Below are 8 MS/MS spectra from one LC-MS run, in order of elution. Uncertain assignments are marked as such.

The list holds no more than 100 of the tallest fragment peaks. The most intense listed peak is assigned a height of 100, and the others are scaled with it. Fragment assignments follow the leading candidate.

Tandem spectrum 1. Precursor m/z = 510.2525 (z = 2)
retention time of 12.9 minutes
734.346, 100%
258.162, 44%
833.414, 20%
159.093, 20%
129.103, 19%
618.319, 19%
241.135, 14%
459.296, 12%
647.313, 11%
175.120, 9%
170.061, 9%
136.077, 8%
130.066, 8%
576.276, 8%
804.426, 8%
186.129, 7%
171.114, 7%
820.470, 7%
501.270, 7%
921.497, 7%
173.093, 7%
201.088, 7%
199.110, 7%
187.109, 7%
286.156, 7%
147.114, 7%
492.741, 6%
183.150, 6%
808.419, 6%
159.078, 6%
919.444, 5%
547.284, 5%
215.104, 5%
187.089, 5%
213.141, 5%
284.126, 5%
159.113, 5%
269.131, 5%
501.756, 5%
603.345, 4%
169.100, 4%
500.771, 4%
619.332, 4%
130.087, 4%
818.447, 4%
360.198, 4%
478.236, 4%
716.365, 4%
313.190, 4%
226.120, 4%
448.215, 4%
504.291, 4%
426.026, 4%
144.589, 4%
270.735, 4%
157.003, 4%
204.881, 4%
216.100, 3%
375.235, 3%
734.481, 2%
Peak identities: 175.120 (y1 +R); 360.198 (y3 +GQ); 576.276 (y5 +SE); 647.313 (y6 +A); 734.346 (y7 +S); 833.414 (y8 +V); 286.156 (b2 +WV); 258.162 (a2); 159.078 (internal SA); 159.113 (internal VS-CO); 169.100 (internal VS-H2O); 187.109 (internal VS); 159.093 (imm(W))
Suggested sequence: WVSASEGQR
Conf.: very high, 99%
PTMs: none; Explained intensity: 46%; Stretches of unproven order: S5-E6, G7-Q8

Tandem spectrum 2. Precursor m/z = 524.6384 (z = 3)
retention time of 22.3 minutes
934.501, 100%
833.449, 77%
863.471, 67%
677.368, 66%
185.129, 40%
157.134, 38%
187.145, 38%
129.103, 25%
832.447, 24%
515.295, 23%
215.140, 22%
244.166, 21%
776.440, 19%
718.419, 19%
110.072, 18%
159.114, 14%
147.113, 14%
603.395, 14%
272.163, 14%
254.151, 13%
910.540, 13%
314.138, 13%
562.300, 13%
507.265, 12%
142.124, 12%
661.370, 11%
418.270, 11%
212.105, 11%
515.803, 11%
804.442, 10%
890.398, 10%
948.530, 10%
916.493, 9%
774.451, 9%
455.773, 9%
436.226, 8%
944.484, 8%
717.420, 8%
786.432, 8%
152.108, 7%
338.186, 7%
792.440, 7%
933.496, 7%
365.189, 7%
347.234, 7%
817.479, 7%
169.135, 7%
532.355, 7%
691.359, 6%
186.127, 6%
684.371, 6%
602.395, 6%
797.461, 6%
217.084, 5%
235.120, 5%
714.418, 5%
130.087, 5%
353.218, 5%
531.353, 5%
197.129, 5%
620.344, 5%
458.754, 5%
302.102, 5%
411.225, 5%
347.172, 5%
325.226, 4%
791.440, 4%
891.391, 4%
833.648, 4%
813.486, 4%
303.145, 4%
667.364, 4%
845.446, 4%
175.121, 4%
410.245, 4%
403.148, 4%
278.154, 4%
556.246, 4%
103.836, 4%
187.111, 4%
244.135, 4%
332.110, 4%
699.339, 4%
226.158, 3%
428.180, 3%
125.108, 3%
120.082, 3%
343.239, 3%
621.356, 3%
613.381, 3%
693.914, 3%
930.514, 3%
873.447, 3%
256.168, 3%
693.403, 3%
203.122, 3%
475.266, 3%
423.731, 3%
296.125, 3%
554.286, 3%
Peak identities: 175.121 (y1 +R); 347.172 (y3 +GD); 475.266 (y4 +K); 562.300 (y5 +S); 661.370 (y6 +V); 774.451 (y7 +L); 693.403 (y13^2+); 186.127 (b2 +GK); 684.371 (b7); 797.461 (b8 +L); 910.540 (b9 +L); 455.773 (b9^2+)
Suggested sequence: GKDNGVLLLVSKGDR via the M+1 peak
Conf.: low, 60%

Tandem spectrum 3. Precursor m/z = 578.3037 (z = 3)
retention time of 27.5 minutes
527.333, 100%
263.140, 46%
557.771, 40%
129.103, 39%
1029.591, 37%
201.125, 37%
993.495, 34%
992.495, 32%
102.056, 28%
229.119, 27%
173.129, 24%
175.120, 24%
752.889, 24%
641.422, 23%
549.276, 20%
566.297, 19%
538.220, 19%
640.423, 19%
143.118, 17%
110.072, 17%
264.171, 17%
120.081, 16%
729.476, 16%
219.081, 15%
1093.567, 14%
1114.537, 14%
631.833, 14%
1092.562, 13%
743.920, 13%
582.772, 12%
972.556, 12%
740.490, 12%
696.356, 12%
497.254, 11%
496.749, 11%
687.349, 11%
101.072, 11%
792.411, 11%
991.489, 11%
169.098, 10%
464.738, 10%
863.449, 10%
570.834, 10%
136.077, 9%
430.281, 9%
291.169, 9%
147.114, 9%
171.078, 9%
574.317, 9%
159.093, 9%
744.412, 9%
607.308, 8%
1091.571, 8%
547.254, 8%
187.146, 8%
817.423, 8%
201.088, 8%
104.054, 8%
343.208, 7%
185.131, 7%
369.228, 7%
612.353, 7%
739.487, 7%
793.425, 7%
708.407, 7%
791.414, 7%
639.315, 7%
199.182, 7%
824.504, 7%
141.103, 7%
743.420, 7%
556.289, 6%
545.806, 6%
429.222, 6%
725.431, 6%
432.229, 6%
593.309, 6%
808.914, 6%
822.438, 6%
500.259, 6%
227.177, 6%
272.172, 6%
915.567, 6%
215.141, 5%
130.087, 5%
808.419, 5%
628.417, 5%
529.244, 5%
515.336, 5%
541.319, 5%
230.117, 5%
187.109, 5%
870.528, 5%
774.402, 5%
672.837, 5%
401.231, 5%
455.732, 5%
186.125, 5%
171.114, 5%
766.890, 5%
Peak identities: 147.114 (y1 +K); 291.169 (y3 +SG); 541.319 (y5 +HI); 612.353 (y6 +A); 725.431 (y7 +L); 824.504 (y8 +V); 545.806 (y10^2+ +HE); 574.317 (y11^2+ +G); 631.833 (y12^2+ +N[Deamidated]); 696.356 (y13^2+ +E); 752.889 (y14^2+ +L); 817.423 (y15^2+ +E); 229.119 (b2 +VE); 129.103 (y1-H2O); 130.087 (y1-NH3); 186.125 (y2-H2O); 187.109 (y2-NH3); 708.407 (y7-NH3); 687.349 (y13-H2O^2+); 808.419 (y15-H2O^2+); 808.914 (y15-NH3^2+); 201.125 (a2); 102.056 (imm(E)); 110.072 (imm(H))
Suggested sequence: VELEN[Deamidated]GHEVLAHISGK
Conf.: very high, 99%
PTMs: deamidation on N5; Explained intensity: 24%; Stretches of unproven order: H7-E8, H12-I13, S14-G15

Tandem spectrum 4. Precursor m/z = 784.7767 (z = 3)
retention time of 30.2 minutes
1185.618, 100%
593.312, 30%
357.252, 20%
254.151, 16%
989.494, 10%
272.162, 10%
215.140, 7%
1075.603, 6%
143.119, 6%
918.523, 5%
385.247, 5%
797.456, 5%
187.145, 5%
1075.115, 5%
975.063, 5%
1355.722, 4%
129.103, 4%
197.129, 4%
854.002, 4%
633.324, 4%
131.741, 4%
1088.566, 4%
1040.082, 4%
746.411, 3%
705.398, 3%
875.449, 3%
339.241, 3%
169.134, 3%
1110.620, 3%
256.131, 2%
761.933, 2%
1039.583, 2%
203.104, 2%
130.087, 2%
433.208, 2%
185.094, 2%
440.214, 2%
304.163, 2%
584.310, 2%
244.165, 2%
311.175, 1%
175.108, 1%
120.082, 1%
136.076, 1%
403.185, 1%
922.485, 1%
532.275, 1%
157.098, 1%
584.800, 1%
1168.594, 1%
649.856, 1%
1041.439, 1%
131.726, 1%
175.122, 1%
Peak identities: 1110.620 (y9); 705.398 (y13^2+); 761.933 (y14^2+ +L); 797.456 (y15^2+ +A); 854.002 (y16^2+ +L); 918.523 (y17^2+ +E); 975.063 (y18^2+ +L); 1039.583 (y19^2+ +E); 1075.115 (y20^2+ +A); 203.104 (b2 +TT); 403.185 (b4 +AE); 129.103 (y1-H2O); 130.087 (y1-NH3); 185.094 (b2-H2O); 256.131 (b3-H2O); 175.108 (a2); 1040.082 (y19^2+ isotope)
Suggested sequence: TTAELELALGGGKPPRELLEEK via the M+1 peak
Conf.: high, 90%
PTMs: none; Explained intensity: 16%; Stretches of unproven order: G10-K13, P14-K22

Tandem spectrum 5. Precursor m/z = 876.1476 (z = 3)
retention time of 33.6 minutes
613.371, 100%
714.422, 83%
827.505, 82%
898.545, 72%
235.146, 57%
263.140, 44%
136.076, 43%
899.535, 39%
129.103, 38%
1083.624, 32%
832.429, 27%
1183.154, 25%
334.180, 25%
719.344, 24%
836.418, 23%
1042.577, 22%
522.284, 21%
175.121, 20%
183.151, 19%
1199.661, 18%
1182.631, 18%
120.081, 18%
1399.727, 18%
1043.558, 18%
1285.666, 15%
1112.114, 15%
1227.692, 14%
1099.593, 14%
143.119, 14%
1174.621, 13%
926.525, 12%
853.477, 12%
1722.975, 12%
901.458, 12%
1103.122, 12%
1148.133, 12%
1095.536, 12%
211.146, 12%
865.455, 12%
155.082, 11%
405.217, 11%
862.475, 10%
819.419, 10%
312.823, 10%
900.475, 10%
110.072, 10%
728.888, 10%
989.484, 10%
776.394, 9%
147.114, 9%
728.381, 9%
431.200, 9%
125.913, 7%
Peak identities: 175.121 (y1 +R); 613.371 (y5); 714.422 (y6 +T); 827.505 (y7 +L); 898.545 (y8 +A); 1083.624 (y10 +GQ); 1285.666 (y12 +SN[Deamidated]); 1399.727 (y13 +N); 1722.975 (y16 +PII); 1182.631 (y22^2+); 263.140 (b2 +YV); 334.180 (b3 +A); 405.217 (b4 +A); 1227.692 (b11); 900.475 (b17^2+); 853.477 (y16-NH3^2+); 235.146 (a2); 183.151 (internal PI-CO); 211.146 (internal PI); 136.076 (imm(Y))
Suggested sequence: YVAAQGWKPIINSN[Deamidated]GQALTPELVR
Conf.: high, 85%
PTMs: deamidation on N14; Explained intensity: 58%; Stretches of unproven order: Y1-V2, Q5-K8, P9-I11, S13-N14, G15-Q16, P20-V23

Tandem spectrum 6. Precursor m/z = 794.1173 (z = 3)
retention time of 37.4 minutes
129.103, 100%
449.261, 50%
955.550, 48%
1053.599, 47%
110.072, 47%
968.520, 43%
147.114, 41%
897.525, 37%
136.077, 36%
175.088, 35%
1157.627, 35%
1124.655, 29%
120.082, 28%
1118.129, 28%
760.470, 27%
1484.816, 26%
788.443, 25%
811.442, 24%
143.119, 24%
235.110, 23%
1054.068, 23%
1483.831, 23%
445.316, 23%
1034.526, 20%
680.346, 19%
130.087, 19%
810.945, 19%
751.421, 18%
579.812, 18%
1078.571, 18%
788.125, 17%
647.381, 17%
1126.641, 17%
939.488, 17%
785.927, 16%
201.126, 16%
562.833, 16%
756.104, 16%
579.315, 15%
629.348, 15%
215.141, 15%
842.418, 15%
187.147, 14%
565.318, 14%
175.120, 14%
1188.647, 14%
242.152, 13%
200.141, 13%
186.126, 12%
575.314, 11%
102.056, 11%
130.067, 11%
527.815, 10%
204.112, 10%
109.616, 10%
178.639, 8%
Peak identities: 147.114 (y1 +K); 445.316 (y4 +LGK); 647.381 (y6 +SD); 760.470 (y7 +L); 897.525 (y8 +H); 449.261 (y8^2+); 1053.599 (y10 +GV); 1124.655 (y11 +A); 562.833 (y11^2+); 955.550 (b9); 1157.627 (b10 +W[Oxidation]); 579.315 (b10^2+); 1483.831 (b14); 810.945 (b15^2+ +H); 968.520 (b18^2+ +LSD); 129.103 (y1-H2O); 130.087 (y1-NH3); 235.110 (a2); 788.125 (precursor-H2O^3+); 788.443 (precursor-NH3^3+); 186.126 (internal GK); 201.126 (internal LS); 110.072 (imm(H)); 120.082 (imm(F)); 579.812 (b10^2+ isotope); 811.442 (b15^2+ isotope)
Suggested sequence: DFGVRPLIGW[Oxidation]VAGVHLSDLGKK
Conf.: low, 40%

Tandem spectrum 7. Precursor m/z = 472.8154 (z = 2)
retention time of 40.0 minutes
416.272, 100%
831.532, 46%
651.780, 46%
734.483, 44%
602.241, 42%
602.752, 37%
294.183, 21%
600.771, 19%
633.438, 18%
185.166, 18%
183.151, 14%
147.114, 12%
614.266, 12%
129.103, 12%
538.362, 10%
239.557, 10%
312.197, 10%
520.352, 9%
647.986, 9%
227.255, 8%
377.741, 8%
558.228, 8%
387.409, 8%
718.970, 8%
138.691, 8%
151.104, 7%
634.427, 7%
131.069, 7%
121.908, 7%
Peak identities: 147.114 (y1 +K); 294.183 (y2 +F); 520.352 (y4 +IL); 633.438 (y5 +L); 734.483 (y6 +T); 831.532 (y7 +P); 416.272 (y7^2+); 312.197 (b3 +IPT); 538.362 (b5 +LI); 129.103 (y1-H2O); 183.151 (a2)
Suggested sequence: IPTLILFK
Conf.: low, 50%
Runners-up: IPTLIIFK [low, 50%]

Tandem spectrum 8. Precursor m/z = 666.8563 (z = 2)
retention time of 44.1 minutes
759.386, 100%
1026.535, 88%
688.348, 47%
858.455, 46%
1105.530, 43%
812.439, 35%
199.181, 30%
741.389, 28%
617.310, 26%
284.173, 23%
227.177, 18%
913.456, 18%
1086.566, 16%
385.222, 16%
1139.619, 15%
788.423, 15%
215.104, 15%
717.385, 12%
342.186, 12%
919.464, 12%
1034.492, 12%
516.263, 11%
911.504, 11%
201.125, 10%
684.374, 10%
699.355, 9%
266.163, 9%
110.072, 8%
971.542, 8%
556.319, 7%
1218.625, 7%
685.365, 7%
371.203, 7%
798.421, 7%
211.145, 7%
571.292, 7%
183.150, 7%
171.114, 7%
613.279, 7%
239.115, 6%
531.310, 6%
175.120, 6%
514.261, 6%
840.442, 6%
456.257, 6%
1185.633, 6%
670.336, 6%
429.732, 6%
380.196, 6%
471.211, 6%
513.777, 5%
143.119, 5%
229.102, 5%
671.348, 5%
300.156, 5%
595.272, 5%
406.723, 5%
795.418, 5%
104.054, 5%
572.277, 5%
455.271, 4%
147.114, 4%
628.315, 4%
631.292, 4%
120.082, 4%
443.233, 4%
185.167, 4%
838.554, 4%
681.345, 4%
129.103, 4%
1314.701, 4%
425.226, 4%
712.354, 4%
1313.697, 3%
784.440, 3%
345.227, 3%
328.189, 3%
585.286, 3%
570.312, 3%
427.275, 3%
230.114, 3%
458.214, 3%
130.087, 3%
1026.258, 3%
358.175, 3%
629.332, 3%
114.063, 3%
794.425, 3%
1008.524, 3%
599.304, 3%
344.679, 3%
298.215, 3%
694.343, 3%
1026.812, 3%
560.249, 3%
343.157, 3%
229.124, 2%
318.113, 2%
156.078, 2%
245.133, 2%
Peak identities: 175.120 (y1 +R); 345.227 (y3 +AV); 531.310 (y4 +W); 717.385 (y5 +W); 788.423 (y6 +A); 919.464 (y7 +M); 1034.492 (y8 +D); 1105.530 (y9 +A); 1218.625 (y10 +L); 227.177 (b2 +IL); 298.215 (b3 +A); 199.181 (a2); 104.054 (imm(M))
Suggested sequence: ILADMAWWAVR via the M+1 peak
Conf.: very high, 99%
PTMs: none; Explained intensity: 17%; Stretches of unproven order: A9-V10

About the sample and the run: Experimental condition: material: cells; genotype: wild type; treatment: electron donor: methanol; dose: 20 mM; medium: sulfate basal medium with cobalt and vitamin B12; time: mid-exponential phase. Proteins were digested with trypsin. The peptide ions were fragmented by HCD; the mass spectrometer was Orbitrap Exploris 480.